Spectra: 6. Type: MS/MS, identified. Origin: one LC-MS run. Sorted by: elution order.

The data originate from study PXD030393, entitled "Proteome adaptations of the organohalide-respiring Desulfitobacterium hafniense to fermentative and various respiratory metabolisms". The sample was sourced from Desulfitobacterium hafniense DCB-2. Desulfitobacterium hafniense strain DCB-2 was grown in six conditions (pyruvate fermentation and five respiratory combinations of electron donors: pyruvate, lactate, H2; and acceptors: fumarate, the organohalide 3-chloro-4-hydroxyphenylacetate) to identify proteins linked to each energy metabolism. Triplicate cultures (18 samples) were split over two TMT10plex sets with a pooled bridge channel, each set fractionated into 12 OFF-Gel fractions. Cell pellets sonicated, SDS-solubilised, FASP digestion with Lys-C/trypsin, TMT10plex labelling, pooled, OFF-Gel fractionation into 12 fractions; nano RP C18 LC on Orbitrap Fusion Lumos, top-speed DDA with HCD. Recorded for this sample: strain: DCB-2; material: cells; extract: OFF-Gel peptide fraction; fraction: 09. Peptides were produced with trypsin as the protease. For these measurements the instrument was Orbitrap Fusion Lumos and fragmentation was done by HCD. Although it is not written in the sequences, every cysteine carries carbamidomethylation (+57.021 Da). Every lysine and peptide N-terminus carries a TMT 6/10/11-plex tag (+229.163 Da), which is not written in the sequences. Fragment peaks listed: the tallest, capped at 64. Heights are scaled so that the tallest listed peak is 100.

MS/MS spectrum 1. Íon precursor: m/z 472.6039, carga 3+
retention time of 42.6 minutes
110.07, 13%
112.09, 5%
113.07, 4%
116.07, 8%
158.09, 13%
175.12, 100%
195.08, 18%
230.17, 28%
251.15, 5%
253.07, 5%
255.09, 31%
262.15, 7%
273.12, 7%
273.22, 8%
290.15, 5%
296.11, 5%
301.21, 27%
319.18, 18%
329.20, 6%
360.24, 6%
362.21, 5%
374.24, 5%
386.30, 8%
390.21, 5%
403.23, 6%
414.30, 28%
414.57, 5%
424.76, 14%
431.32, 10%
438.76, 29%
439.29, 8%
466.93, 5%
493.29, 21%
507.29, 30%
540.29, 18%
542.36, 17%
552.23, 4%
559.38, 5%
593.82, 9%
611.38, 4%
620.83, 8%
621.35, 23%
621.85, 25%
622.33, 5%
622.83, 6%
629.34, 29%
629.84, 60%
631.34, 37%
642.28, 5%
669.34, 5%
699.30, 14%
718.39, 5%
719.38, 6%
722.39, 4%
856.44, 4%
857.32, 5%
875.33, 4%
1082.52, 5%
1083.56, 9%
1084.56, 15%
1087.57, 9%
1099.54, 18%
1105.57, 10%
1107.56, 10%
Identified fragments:
- H immonium, 110.07
- R-NH3 immonium, 112.09
- y1-NH3+, 158.09
- y1+, 175.12
- intact tag, 230.17
- y2-NH3+, 273.12
- y2+, 290.15
- a1+, 362.21
- b2++, 374.24
- b1+, 390.21
- y3+, 403.23
- b3++, 438.76
- prec-NH3+++, 466.93
- b4++, 507.29
- y4+, 540.29
- b6++, 621.35
- b6++ isotope, 621.85
- y5+, 669.34
Match: CKEHLDR (99%)
Mods: only the fixed ones
Molecular formula: C54[13C]8H104N16[15N]2O17S
Precursor error: +10.0 ppm
Order not shown by the fragments: none

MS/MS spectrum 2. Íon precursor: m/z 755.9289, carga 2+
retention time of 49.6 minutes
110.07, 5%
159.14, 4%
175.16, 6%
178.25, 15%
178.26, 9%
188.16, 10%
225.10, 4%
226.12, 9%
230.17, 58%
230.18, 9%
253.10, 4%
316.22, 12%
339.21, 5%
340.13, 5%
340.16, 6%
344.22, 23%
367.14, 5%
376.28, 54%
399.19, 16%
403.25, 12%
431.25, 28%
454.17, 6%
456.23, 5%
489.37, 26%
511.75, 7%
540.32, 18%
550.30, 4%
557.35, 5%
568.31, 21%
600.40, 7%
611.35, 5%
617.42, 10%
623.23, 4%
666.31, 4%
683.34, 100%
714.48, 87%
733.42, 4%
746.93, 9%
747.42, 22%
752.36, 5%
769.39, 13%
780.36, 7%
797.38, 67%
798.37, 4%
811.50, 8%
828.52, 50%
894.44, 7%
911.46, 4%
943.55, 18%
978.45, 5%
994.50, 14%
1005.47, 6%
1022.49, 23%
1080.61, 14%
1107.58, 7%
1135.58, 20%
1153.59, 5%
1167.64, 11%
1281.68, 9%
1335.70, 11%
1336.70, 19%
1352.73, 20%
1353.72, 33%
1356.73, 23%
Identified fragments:
- H immonium, 110.07
- int(SH), 225.10
- int(PQ), 226.12
- intact tag, 230.17
- int(HD), 253.10
- a1+, 316.22
- int(PQI), 339.21
- int(SHD), 340.13
- int(NPQ), 340.16
- b1+, 344.22
- int(HDN), 367.14
- y1+, 376.28
- b5++, 399.19
- a2+, 403.25
- b2+, 431.25
- int(SHDN), 454.17
- y2+, 489.37
- b7++, 511.75
- a3+, 540.32
- b3-H2O+, 550.30
- b3+, 568.31
- y3-NH3+, 600.40
- y3+, 617.42
- b4-NH3+, 666.31
- b4+, 683.34
- y4+, 714.48
- prec-H2O++, 746.93
- prec-NH3++, 747.42
- a5+, 769.39
- b5-NH3+, 780.36
- b5+, 797.38
- y5-NH3+, 811.50
- y5+, 828.52
- b6+, 894.44
- y6+, 943.55
- a7+, 994.50
- b7-NH3+, 1005.47
- b7+, 1022.49
- y7+, 1080.61
- a8+, 1107.58
- b8+, 1135.58
- y8+, 1167.64
Match: NSHDNPQIK (99%)
Mods: only the fixed ones
Molecular formula: C59[13C]8H109N17[15N]2O20
Precursor error: +8.4 ppm
Order not shown by the fragments: none

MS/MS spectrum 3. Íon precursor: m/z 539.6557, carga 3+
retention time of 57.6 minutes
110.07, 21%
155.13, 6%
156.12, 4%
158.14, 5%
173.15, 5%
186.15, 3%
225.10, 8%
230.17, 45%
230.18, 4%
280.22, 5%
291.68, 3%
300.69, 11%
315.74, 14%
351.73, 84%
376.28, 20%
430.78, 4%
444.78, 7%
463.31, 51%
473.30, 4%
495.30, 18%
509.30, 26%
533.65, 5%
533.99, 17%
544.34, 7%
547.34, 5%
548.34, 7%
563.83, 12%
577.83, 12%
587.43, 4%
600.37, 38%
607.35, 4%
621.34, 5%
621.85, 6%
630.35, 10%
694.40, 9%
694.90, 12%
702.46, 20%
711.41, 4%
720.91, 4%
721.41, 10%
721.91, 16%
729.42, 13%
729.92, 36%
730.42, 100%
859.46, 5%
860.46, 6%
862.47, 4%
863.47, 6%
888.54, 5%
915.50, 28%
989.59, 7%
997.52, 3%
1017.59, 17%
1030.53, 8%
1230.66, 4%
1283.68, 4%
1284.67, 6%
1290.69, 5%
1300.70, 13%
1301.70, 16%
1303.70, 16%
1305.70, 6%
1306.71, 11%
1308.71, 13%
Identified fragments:
- H immonium, 110.07
- int(HS), 225.10
- intact tag, 230.17
- y3-H2O++, 291.68
- y3++, 300.69
- b2++, 351.73
- y1+, 376.28
- b3++, 444.78
- y2+, 463.31
- b4++, 509.30
- prec-H2O+++, 533.65
- b5++, 577.83
- b1+, 587.43
- y3+, 600.37
- b6++, 621.34
- b6++ isotope, 621.85
- b2+, 702.46
- y4-H2O+, 711.41
- y4+, 729.42
- b3+, 888.54
- y5+, 915.50
- a4+, 989.59
- b4+, 1017.59
- y6+, 1030.53
Match: KDWEHSK (99%)
Mods: only the fixed ones
Molecular formula: C65[13C]12H120N15[15N]3O19
Precursor error: +10.0 ppm
Order not shown by the fragments: none

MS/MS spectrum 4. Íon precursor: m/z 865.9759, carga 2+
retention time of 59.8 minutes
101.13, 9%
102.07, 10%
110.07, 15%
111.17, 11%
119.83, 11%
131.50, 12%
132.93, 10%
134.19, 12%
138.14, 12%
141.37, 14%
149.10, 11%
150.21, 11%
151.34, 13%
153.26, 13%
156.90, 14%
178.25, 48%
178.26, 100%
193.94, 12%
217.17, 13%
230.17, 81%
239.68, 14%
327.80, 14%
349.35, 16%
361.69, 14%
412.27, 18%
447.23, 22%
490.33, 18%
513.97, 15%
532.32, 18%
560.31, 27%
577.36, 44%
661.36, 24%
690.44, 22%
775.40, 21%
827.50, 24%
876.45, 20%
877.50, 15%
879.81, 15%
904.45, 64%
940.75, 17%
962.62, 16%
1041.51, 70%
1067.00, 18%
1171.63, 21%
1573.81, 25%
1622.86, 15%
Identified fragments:
- H immonium, 110.07
- intact tag, 230.17
- b2+, 447.23
- y2+, 490.33
- a3+, 532.32
- b3+, 560.31
- y3+, 577.36
- b4+, 661.36
- y4+, 690.44
- b5+, 775.40
- y5+, 827.50
- a6+, 876.45
- b6+, 904.45
- b7+, 1041.51
- y8+, 1171.63
Match: CGLTNEHISNK (99%)
Mods: only the fixed ones
Molecular formula: C67[13C]8H125N19[15N]2O23S
Precursor error: +10.7 ppm
Order not shown by the fragments: C1-G2, N10-K11

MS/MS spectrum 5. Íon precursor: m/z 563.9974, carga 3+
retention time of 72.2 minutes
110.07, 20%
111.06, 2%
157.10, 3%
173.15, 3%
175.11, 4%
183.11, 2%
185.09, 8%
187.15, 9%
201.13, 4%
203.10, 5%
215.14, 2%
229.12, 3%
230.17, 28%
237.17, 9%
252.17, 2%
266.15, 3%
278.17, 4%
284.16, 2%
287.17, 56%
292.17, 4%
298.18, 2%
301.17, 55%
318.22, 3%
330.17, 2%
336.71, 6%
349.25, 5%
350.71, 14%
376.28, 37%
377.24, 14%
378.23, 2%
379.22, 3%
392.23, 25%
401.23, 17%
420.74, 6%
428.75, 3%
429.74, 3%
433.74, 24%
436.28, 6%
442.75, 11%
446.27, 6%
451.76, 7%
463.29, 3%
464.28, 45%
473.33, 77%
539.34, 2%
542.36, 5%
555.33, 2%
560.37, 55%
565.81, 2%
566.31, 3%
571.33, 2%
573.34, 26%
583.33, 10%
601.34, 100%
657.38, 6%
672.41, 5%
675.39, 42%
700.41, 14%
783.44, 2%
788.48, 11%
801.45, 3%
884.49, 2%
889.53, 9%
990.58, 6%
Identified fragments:
- H immonium, 110.07
- int(SP-CO), 157.10
- int(TT-CO), 175.11
- int(VT-H2O), 183.11
- int(SP), 185.09
- int(TI-CO), 187.15
- int(VT), 201.13
- int(TT), 203.10
- int(TI), 215.14
- int(ID), 229.12
- intact tag, 230.17
- y2++, 237.17
- b3-H2O++, 292.17
- b3++, 301.17
- int(TID), 330.17
- a1+, 349.25
- b4++, 350.71
- y1+, 376.28
- b1+, 377.24
- b5-H2O++, 392.23
- b5++, 401.23
- a2+, 436.28
- b6-H2O++, 442.75
- b2-H2O+, 446.27
- b6++, 451.76
- b2+, 464.28
- y2+, 473.33
- y3-H2O+, 542.36
- y3+, 560.37
- b8++, 565.81
- a3+, 573.34
- b3-H2O+, 583.33
- b3+, 601.34
- y4-H2O+, 657.38
- a4+, 672.41
- y4+, 675.39
- b4+, 700.41
- b5-H2O+, 783.44
- y5+, 788.48
- b5+, 801.45
- b6-H2O+, 884.49
- y6+, 889.53
- y7+, 990.58
Match: FSHVTTIDSPK (99%)
Mods: only the fixed ones
Molecular formula: C71[13C]8H126N16[15N]2O22
Precursor error: +11.9 ppm
Order not shown by the fragments: none

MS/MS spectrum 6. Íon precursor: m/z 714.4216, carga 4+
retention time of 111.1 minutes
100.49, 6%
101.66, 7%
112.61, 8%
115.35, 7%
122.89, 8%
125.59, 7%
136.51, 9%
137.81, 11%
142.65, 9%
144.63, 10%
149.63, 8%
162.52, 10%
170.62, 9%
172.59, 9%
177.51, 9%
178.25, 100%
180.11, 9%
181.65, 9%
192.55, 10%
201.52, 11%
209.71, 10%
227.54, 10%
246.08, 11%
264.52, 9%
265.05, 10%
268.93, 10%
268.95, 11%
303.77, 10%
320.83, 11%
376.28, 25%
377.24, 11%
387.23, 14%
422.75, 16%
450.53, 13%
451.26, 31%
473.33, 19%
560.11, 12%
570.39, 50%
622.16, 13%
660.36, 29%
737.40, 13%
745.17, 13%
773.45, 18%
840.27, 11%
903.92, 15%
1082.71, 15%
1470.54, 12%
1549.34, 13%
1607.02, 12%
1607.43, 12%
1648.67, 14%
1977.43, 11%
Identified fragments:
- y1+, 376.28
- b1+, 377.24
- y2+, 473.33
- y3+, 570.39
- b4+, 660.36
- b5+, 773.45
Match: FPDALAGAALAAQNNHPIVLAPPK (90%)
Mods: only the fixed ones
Molecular formula: C126[13C]8H214N32[15N]2O34
Precursor error: +10.6 ppm
Order not shown by the fragments: P2-A4, A6-A21